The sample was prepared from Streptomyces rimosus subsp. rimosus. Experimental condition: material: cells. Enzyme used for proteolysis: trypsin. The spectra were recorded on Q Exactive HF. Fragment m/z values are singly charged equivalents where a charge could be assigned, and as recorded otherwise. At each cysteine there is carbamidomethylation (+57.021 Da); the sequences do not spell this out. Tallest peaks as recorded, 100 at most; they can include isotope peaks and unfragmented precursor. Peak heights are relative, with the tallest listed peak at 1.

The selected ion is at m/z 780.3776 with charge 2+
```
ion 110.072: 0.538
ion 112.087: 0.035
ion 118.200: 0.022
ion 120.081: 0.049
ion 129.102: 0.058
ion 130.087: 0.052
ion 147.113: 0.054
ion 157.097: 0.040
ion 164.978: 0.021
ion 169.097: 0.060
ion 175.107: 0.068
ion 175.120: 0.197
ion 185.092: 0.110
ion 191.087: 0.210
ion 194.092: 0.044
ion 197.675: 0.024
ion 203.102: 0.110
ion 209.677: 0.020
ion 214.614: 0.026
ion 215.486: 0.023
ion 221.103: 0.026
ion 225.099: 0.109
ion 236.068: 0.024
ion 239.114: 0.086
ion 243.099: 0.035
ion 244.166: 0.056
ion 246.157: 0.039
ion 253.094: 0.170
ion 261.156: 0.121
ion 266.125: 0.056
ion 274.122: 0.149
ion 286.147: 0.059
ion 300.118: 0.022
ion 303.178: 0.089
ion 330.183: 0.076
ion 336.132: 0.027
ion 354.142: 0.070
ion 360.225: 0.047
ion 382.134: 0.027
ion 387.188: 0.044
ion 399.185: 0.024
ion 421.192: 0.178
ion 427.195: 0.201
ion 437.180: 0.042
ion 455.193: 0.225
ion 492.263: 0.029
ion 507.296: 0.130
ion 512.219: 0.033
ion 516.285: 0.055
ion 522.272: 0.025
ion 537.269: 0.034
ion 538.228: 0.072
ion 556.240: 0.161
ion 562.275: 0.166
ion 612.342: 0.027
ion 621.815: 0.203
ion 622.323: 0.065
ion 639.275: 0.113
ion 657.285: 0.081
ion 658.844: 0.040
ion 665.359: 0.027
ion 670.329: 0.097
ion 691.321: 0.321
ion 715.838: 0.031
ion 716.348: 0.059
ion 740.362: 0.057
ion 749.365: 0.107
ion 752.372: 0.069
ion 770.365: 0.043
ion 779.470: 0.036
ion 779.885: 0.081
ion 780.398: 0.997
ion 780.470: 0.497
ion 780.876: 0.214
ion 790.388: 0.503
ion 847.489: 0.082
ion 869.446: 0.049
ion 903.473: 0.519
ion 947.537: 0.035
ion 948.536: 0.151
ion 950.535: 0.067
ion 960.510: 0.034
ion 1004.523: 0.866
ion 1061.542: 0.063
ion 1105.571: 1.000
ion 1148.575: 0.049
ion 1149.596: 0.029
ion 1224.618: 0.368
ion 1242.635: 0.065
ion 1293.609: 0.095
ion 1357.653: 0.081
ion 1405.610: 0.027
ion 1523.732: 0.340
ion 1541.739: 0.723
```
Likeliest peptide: TTDHTTLVECVQR [high, 99%]
Modifications: only the fixed ones; Monoisotopic mass: 1558.7410 Da; Precursor error: -0.2 ppm; Share of listed intensity explained: 55%; Bonds covered: 10 of 12; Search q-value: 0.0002; Protein: Phosphinothricin N-acetyltransferase (bar, A0ABY3ZBT8); Location: 9-21; Species: Streptomyces rimosus; Observed mass: 1558.741 Da; Order not shown by the fragments: C10-V11
Peak assignments:
y1: 175.120
y2: 303.178
y4: 562.275
y5: 691.321
y6: 790.388
y7: 903.473
y8: 1004.523
y9: 1105.571
y10: 1242.635
y10²⁺: 621.815
y11: 1357.653
b2: 203.102
b4: 455.193
b5: 556.240
b6: 657.285
b7: 770.365
b8: 869.446
y2-NH3: 286.147
y6-NH3²⁺: 387.188
y10-H2O: 1224.618
y11-H2O²⁺: 670.329
b2-H2O: 185.092
b3-H2O: 300.118
b4-H2O: 437.180
b5-H2O: 538.228
b6-H2O: 639.275
b7-H2O: 752.372
a2: 175.107
a4: 427.195
int. HT-H2O: 221.103
int. DH-CO: 225.099
int. HT: 239.114
int. DH: 253.094
int. TDH-H2O: 336.132
int. TDH: 354.142
immonium H: 110.072
immonium R-NH3: 112.087
y10²⁺ iso1: 622.323